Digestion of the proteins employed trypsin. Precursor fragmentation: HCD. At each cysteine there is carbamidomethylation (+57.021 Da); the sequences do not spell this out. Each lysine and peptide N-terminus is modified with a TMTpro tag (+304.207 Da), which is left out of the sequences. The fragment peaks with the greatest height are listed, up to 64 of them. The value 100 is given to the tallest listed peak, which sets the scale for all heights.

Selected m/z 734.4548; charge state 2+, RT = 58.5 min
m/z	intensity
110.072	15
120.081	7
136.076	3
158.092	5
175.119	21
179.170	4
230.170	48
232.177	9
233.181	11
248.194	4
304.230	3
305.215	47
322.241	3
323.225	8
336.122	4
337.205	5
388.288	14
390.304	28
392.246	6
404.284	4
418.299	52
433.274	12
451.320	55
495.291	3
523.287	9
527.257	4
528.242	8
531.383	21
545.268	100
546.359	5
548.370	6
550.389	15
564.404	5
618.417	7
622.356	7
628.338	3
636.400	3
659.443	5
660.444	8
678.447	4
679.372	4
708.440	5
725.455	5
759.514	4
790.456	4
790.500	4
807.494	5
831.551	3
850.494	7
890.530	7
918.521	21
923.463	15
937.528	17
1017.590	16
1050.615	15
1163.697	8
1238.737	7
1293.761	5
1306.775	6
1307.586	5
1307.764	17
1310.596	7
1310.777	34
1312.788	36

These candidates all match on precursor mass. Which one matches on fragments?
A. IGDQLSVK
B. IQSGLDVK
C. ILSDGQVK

ILSDGQVK, candidate C.

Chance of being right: 0.99
Matched peaks: 451.320 -> y1; 550.389 -> y2; 678.447 -> y3; 850.494 -> y5; 937.528 -> y6; 1050.615 -> y7; 418.299 -> b1; 531.383 -> b2; 618.417 -> b3; 918.521 -> b6; 1017.590 -> b7; 390.304 -> a1; 890.530 -> a6; 725.455 -> precursor-H2O^2; 305.215 -> intact tag